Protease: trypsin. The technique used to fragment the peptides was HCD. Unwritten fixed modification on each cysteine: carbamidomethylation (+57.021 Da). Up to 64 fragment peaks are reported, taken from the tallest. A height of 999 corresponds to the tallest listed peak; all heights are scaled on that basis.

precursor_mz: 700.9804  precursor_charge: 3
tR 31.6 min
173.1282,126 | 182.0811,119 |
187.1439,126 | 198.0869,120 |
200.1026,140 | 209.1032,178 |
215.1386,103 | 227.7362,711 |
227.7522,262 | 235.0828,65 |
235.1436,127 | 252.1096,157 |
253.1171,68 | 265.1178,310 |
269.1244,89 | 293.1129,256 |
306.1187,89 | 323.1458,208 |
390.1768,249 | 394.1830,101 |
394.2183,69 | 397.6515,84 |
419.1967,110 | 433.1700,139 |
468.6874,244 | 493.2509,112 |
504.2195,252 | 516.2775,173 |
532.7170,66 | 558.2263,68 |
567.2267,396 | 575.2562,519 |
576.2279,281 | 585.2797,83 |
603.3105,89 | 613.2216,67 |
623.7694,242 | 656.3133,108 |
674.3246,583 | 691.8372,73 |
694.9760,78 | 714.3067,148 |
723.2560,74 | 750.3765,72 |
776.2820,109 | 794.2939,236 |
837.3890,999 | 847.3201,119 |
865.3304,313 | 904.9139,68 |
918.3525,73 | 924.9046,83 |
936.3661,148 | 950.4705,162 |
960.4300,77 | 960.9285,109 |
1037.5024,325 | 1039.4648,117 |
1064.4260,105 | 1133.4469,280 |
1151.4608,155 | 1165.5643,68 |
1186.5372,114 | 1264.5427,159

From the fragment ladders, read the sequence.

Precursor (3+) at m/z 700.9804: neutral mass 2099.919 Da.

Reading the y ions from the C-terminus, with water plus a proton (19.018) as the start:
y1 182.0811: +163.0633 = Y
y2 253.1171: +71.0360 = A
y3 390.1768: +137.0597 = H
y4 504.2195: +114.0427 = N
y5 575.2562: +71.0367 = A
y6 674.3246: +99.0684 = V
y7 837.3890: +163.0644 = Y
y8 950.4705: +113.0815 = L/I
y9 1037.5024: +87.0319 = S
y10 1165.5643: +128.0619 = Q
From the last y ion to the intact peptide (MH+): 935.36 = a stretch that the mass alone does not identify

b-ion series, N-terminus onward, starting at 1.007 (a proton):
b2 293.1129: +292.1056 = a gap that may be E + Y (this step gives no order)
b 723.2560: +430.1431 = a stretch that the mass alone does not identify
b 794.2939: +71.0379 = A
b 865.3304: +71.0365 = A
b 936.3661: +71.0357 = A
b 1064.4260: +128.0599 = Q
b 1151.4608: +87.0348 = S
b 1264.5427: +113.0819 = L/I

What the steps support is [292.1056][430.1431]AAAQSLYVANHAY; they leave the rest open. Leu and Ile weigh the same, so both are written L.

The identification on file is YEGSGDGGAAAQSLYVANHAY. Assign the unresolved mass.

- YE: calculated 292.106, observed 292.1056
- GSGDGG: calculated 430.145, observed 430.1431
Its calculated mass is 2099.918 Da, and the precursor gives 2099.919.

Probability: 99%
Fragment ions:
  837.3890 y7
  674.3246 y6
  575.2562 y5
  1037.5024 y9
  865.3304 b10
  265.1178 a2
  1133.4469 b13-18
  293.1129 b2
  504.2195 y4
  390.1768 y3
  794.2939 b9
  323.1458 internal-ANH
  209.1032 internal-HA
  950.4705 y8
  1264.5427 b14
  252.1096 internal-NH
  1151.4608 b13
  936.3661 b11
  200.1026 internal-AQ
  182.0811 y1
  847.3201 b10-18
  419.1967 y7^2+
  776.2820 b9-18
  960.9285 y20-17^2+
  1064.4260 b12
  394.1830 internal-ANHA
  924.9046 b19^2+
  694.9760 prec-18^3+
  960.4300 b20^2+
  723.2560 b8
  918.3525 b11-18
  904.9139 y19^2+
  1165.5643 y10
  558.2263 y5-17
  253.1171 y2
Probable co-eluting peptide: LTFDSSFSPNTGK (2+), giving b2 215.1386, y5 516.2775, y6 603.3105, y7 750.3765, y10 1039.4648, y11 1186.5372